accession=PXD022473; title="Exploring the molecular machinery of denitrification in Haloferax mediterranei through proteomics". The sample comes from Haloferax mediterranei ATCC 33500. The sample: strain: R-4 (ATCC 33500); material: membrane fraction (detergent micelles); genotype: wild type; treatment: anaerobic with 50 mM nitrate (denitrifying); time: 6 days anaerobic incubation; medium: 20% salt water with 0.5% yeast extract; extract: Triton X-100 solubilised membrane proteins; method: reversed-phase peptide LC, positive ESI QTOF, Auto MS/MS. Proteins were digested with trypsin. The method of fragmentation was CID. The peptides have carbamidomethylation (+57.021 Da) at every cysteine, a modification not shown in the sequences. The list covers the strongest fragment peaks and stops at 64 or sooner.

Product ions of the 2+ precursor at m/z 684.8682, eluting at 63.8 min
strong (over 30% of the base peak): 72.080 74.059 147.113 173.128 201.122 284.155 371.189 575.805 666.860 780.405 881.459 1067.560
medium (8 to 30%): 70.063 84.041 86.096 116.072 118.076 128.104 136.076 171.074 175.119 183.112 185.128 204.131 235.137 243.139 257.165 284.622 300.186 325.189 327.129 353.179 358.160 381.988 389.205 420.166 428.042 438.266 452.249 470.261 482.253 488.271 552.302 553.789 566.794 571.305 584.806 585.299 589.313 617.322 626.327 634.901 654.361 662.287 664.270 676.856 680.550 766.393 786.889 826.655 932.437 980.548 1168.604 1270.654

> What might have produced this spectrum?
#1 VTTSVTLDELYK (confidence 99%)

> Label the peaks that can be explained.
72.080 imm. V, 74.059 imm. T, 86.096 imm. L/I, 136.076 imm. Y, 147.113 y1, 173.128 a2, 183.112 b2-H2O, 201.122 b2, 284.155 b3-H2O, 358.160 LDE internal, 371.189 b4-H2O, 389.205 b4, 470.261 b5-H2O, 482.253 y8-NH3^2, 488.271 b5, 552.302 y4, 571.305 b6-H2O, 575.805 y10-H2O^2, 584.806 y10^2, 589.313 b6, 626.327 y11-H2O^2, 780.405 y6, 881.459 y7, 1067.560 y9, 1168.604 y10